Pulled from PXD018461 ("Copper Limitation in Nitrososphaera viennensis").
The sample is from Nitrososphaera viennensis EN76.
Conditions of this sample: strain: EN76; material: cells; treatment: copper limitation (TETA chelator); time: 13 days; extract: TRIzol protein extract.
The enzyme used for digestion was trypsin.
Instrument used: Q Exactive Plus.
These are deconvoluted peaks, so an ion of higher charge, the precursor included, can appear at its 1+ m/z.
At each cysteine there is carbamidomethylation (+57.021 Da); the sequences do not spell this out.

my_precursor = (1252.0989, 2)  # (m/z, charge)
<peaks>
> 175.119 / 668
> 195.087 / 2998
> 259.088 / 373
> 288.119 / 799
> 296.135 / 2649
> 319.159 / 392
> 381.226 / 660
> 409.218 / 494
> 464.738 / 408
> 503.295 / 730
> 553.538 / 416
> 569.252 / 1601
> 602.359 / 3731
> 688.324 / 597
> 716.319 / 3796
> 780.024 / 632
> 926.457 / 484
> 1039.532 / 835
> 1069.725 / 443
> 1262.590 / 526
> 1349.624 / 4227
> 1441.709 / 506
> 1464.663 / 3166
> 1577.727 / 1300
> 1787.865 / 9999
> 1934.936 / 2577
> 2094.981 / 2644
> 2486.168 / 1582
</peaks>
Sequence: HGTICFPLIDSENSTNDVGSIAR
Confidence in the match: 99%
Modifications: only the fixed ones | Monoisotopic mass: 2502.1809 Da | Precursor mass error: +0.9 ppm | Bond coverage: 12 of 22 | From protein: Geranylgeranylglyceryl phosphate synthase (NVIE_020530, A0A060HLD8) | Residues: 21-43 | Taxon: Nitrososphaera viennensis | Neutral mass: 2502.183 Da | Order not fixed by the main ion series: H1-G2, P7-L8, E12-D17, G19-A22
Assigned peaks:
<peaks>
> 175.119 / 668 (y1+)
> 195.087 / 2998 (b2+)
> 259.088 / 373 (?)
> 288.119 / 799 (?)
> 296.135 / 2649 (b3+)
> 319.159 / 392 (?)
> 381.226 / 660 (a4+)
> 409.218 / 494 (b4+)
> 464.738 / 408 (?)
> 503.295 / 730 (y5+)
> 553.538 / 416 (?)
> 569.252 / 1601 (b5+)
> 602.359 / 3731 (y6+)
> 688.324 / 597 (a6+)
> 716.319 / 3796 (b6+)
> 780.024 / 632 (?)
> 926.457 / 484 (b8+)
> 1039.532 / 835 (b9+)
> 1069.725 / 443 (?)
> 1262.590 / 526 (y12+)
> 1349.624 / 4227 (y13+)
> 1441.709 / 506 (?)
> 1464.663 / 3166 (y14+)
> 1577.727 / 1300 (y15+)
> 1787.865 / 9999 (y17+)
> 1934.936 / 2577 (y18+)
> 2094.981 / 2644 (y19+)
> 2486.168 / 1582 (?)
</peaks>